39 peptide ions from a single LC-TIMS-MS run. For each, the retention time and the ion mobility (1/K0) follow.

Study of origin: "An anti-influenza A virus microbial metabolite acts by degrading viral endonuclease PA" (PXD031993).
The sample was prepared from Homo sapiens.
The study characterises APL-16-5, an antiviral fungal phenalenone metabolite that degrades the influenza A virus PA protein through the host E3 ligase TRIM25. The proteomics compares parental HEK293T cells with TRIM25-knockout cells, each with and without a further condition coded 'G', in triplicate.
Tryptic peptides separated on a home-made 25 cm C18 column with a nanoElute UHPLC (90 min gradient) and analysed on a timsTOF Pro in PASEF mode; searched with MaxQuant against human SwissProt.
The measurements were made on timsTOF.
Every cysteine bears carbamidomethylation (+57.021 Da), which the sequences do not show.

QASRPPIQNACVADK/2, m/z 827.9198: 12.8 min, 1/K0 1.087
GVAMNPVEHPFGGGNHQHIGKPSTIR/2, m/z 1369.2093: 23.7 min, 1/K0 1.344
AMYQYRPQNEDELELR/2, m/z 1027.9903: 37.8 min, 1/K0 1.217
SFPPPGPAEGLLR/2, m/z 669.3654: 55.2 min, 1/K0 0.961
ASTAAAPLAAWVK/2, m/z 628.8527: 55.0 min, 1/K0 0.941
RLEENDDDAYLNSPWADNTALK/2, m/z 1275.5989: 51.3 min, 1/K0 1.314
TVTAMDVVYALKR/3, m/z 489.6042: 57.8 min, 1/K0 0.825
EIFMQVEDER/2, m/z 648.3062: 40.4 min, 1/K0 0.945
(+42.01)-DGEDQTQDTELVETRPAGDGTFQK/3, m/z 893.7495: 35.3 min, 1/K0 1.093
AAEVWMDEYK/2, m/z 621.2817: 40.3 min, 1/K0 0.955
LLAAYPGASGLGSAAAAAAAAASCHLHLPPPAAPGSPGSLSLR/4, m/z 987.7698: 79.8 min, 1/K0 1.183
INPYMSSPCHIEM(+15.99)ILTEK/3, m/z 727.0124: 58.9 min, 1/K0 0.897
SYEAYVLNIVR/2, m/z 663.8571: 64.6 min, 1/K0 1.012
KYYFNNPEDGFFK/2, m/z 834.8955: 48.9 min, 1/K0 1.097
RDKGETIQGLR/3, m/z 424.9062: 9.3 min, 1/K0 0.788
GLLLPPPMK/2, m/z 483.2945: 53.9 min, 1/K0 0.855
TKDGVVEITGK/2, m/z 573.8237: 14.1 min, 1/K0 0.904
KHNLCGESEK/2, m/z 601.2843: 1.0 min, 1/K0 0.894
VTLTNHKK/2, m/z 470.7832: 2.7 min, 1/K0 0.835
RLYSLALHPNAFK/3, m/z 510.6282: 37.2 min, 1/K0 0.852
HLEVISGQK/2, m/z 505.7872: 11.8 min, 1/K0 0.871
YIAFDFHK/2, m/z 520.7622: 39.0 min, 1/K0 0.878
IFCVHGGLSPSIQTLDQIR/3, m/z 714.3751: 60.7 min, 1/K0 0.893
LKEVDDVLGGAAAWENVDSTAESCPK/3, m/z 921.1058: 58.6 min, 1/K0 1.019
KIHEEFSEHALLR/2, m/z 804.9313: 22.4 min, 1/K0 1.085
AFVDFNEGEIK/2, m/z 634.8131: 48.2 min, 1/K0 0.935
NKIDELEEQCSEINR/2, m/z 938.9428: 28.0 min, 1/K0 1.111
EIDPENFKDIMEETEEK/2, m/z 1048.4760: 59.4 min, 1/K0 1.194
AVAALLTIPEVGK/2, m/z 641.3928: 65.8 min, 1/K0 0.975
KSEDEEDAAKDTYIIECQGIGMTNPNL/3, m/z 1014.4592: 57.8 min, 1/K0 1.047
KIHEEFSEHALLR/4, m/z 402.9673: 22.5 min, 1/K0 0.765
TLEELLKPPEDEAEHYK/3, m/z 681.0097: 45.3 min, 1/K0 0.910
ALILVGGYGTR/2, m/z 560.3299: 48.5 min, 1/K0 0.909
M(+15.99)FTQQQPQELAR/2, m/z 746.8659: 21.8 min, 1/K0 1.014
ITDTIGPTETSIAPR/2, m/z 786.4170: 37.9 min, 1/K0 1.043
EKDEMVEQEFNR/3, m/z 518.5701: 21.6 min, 1/K0 0.795
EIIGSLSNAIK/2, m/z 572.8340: 46.5 min, 1/K0 0.929
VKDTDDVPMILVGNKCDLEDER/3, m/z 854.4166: 47.9 min, 1/K0 0.975
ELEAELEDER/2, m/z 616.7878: 27.2 min, 1/K0 0.948